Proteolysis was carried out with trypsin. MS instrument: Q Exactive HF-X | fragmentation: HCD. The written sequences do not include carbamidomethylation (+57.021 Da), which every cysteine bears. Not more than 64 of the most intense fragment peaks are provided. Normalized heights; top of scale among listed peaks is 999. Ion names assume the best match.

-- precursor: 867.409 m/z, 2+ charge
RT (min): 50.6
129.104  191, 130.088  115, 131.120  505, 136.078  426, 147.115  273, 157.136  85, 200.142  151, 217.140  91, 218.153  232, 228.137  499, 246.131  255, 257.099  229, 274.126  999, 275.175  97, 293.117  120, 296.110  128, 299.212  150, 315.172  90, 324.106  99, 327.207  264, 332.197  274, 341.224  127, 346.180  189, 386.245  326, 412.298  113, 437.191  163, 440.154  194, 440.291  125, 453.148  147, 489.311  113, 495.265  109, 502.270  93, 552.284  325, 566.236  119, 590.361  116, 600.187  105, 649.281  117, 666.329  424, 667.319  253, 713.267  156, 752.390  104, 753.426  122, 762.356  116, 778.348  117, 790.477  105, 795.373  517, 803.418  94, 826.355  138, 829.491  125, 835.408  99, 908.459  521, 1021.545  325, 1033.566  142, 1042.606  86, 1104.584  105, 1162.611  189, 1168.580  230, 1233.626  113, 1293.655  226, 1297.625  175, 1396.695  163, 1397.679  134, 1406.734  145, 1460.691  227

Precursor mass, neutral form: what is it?
1732.803 Da, which is the difference m/z − 1.00728 multiplied by 2.

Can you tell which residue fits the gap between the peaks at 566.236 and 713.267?
That is a gap of 147.031, so it matches methionine (M) with oxidation (residue mass 147.035).

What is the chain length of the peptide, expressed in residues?
14 residues.

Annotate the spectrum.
{"y_1": 147.12, "y_2": 218.15, "y_3": 332.20, "y_4": 495.27, "y_5": 552.28, "y_6": 666.33, "y_7": 795.37, "y_8": 908.46, "y_9": 1021.55, "y_10": 1168.58, "y_11": 1297.63, "y_12": 1460.69, "b_2": 274.13, "b_3": 437.19, "b_4": 566.24, "b_5": 713.27, "b_6": 826.36, "y_1-H2O": 129.10, "y_1-NH3": 130.09, "y_2-H2O": 200.14, "y_3-NH3": 315.17, "y_7-NH3": 778.35, "y_9-H2O²⁺": 502.27, "y_10-CH4SO": 1104.58, "y_11-CH4SO": 1233.63, "y_12-CH4SO": 1396.70, "b_6-CH4SO": 762.36, "a_2": 246.13, "precursor-CH4SO²⁺": 835.41, "int. YE": 293.12, "int. CY-CO": 296.11, "int. CY": 324.11, "int. YEM[+15.9949]": 440.15, "int. CYE": 453.15, "int. CYEM[+15.9949]": 600.19, "immonium Y": 136.08}

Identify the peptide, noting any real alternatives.
* LCYEM[+15.9949]LLENGYNAK [almost certain]
Another precursor seems to contribute: AGVVLMENESLTTIQK, 2+, precursor 866.97. Ions: b_3 228.14, y_2 275.18, b_4 327.21, b_5 440.29, y_4 489.31, y_5 590.36, y_7 790.48, y_9 1033.57, y_10 1162.61, y_11 1293.66, y_12 1406.73